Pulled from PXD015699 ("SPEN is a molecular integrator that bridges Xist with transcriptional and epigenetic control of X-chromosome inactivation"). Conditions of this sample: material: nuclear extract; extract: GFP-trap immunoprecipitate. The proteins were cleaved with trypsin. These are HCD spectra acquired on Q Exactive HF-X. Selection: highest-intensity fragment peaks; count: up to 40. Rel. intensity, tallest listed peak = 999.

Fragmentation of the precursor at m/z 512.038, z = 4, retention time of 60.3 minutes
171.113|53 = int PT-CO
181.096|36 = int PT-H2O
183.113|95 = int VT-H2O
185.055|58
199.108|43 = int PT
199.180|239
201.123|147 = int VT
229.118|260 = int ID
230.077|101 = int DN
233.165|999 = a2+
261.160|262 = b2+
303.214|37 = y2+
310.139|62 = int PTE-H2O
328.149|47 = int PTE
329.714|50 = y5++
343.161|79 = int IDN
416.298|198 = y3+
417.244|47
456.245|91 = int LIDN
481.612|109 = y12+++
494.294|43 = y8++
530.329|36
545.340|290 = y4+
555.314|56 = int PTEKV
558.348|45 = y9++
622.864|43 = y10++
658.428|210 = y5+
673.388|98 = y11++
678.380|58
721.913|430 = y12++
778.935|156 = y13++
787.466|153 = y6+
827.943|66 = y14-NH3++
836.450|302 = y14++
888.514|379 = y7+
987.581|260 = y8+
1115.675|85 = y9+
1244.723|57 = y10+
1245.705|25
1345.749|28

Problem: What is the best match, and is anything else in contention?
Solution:
1. FLIDNPTEKVTEIELRK: near certain, 99%